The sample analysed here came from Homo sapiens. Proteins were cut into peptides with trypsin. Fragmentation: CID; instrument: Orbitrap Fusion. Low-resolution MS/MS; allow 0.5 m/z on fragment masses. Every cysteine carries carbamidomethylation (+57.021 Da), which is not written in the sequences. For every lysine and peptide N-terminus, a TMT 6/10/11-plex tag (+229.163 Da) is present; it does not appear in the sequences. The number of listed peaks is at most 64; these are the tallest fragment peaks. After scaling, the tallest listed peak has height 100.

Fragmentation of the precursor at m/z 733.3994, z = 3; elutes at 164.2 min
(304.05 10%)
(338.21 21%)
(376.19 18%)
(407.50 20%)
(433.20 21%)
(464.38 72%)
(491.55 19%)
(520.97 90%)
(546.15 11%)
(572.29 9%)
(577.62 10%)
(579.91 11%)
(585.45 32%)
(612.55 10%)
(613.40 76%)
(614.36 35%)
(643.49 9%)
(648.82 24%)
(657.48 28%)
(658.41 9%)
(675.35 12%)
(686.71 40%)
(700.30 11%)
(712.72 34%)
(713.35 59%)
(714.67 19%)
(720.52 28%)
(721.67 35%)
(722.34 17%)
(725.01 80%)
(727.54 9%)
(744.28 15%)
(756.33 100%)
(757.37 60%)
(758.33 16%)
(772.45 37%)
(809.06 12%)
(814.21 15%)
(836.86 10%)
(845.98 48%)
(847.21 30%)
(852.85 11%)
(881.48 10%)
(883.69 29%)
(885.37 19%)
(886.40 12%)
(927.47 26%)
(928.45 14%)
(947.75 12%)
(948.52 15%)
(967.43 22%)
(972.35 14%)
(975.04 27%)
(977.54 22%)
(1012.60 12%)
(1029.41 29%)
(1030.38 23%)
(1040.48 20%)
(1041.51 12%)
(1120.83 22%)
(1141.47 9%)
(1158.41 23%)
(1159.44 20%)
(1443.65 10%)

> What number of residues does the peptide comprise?
Residues: 18.

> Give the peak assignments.
y2 +ER 304.05
y3 +E 433.20
y4 +L 546.15
y6 +PI 756.33
y7 +E 885.37
y8 +S 972.35
y9 +G 1029.41
y10 +E 1158.41
y10^2 579.91
b4 572.29
b5 +Q 700.30
b7 +NL 927.47
b7^2 464.38
b8 +I 1040.48
b8^2 520.97
b9^2 +E 585.45
b11^2 +GS 657.48
b12^2 +E 721.67
b15^2 +PIL 883.69
b12-H2O^2 712.72
y14^2 or b6 814.21
b17^2 or a8 1012.60
prec-H2O^3 727.54
y6 isotope 757.37
y7 isotope 886.40
b7 isotope 928.45
y9 isotope 1030.38
b8 isotope 1041.51
y10 isotope 1159.44

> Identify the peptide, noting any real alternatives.
  SAALQNLIEGSEPILEER, probability 0.99

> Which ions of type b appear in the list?
b4, b5, b7, b8, b9, b11, b12 and b15.

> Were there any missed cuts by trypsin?
No missed cleavages.